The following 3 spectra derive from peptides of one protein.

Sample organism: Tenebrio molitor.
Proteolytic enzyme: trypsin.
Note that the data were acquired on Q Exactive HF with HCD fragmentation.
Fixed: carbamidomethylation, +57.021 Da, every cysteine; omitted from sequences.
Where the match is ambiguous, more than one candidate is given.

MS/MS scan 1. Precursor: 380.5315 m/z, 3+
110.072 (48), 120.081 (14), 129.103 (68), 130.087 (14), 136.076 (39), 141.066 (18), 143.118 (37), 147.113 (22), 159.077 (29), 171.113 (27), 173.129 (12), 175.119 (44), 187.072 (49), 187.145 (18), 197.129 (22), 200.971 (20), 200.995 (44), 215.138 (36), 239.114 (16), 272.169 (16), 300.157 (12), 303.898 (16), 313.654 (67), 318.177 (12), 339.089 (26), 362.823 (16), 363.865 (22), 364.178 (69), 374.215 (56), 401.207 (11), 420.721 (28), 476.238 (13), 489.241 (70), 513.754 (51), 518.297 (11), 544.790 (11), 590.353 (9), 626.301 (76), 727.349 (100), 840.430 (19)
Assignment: LGEITHDQAR (prob. 99%)
Matched peaks: [(110.072, "immonium H"), (143.118, "a2"), (159.077, "int. GE-28"), (171.113, "b2"), (175.119, "y1"), (187.072, "int. GE"), (187.145, "int. IT-28"), (197.129, "int. IT-18"), (215.138, "int. IT"), (239.114, "int. TH"), (300.157, "b3"), (313.654, "y5^2+"), (364.178, "y6^2+"), (374.215, "y3"), (401.207, "int. GEIT"), (420.721, "y7^2+"), (476.238, "y8-18^2+"), (489.241, "y4"), (513.754, "y9^2+"), (626.301, "y5"), (727.349, "y6"), (840.430, "y7")]

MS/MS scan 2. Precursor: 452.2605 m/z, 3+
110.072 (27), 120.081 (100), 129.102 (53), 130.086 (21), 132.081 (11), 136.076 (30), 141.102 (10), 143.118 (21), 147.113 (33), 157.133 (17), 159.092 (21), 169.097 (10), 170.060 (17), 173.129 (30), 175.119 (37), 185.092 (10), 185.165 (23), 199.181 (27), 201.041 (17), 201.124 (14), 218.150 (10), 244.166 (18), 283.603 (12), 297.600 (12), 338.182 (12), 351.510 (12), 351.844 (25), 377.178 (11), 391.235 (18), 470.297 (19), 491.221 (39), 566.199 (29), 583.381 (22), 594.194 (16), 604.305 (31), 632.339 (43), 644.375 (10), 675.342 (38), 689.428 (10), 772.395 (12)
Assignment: DKLILPALNSDR (prob. 99%)
Matched peaks: [(175.119, "y1"), (377.178, "y3"), (470.297, "b4"), (491.221, "y4"), (583.381, "b5"), (604.305, "y5"), (675.342, "y6"), (772.395, "y7")]

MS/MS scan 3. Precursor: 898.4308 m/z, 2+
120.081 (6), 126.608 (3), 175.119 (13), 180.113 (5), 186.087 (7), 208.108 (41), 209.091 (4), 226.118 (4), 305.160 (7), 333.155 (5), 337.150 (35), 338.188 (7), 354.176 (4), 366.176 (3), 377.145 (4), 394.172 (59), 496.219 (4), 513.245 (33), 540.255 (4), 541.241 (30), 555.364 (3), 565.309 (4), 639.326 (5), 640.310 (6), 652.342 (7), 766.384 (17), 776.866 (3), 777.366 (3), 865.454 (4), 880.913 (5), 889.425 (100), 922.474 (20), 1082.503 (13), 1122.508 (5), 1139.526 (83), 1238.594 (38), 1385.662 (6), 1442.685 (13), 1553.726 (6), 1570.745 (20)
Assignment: QPQGFVGCGVNSNIYR (prob. 99%)
Matched peaks: [(120.081, "immonium F"), (175.119, "y1"), (186.087, "int. QG"), (208.108, "b2-18"), (209.091, "b2-17"), (226.118, "b2"), (333.155, "int. QGF"), (337.150, "b3-17"), (354.176, "b3"), (394.172, "b4-17"), (540.255, "b5-18"), (541.241, "b5-17"), (565.309, "y4"), (639.326, "b6-18"), (640.310, "b6-17"), (652.342, "y5"), (766.384, "y6"), (776.866, "y14-18^2+"), (777.366, "y14-17^2+"), (865.454, "y7"), (889.425, "prec-18^2+"), (922.474, "y8"), (1082.503, "y9"), (1122.508, "y10-17"), (1139.526, "y10"), (1238.594, "y11"), (1385.662, "y12"), (1442.685, "y13"), (1553.726, "y14-17"), (1570.745, "y14")]

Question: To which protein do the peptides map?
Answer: Uncharacterized protein (GEV33_010743, A0A8J6L5V1).

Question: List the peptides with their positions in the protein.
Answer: LGEITHDQAR (102-111), DKLILPALNSDR (306-317), QPQGFVGCGVNSNIYR (475-490).

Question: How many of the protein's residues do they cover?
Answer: Covered residues: 38/709 (5%).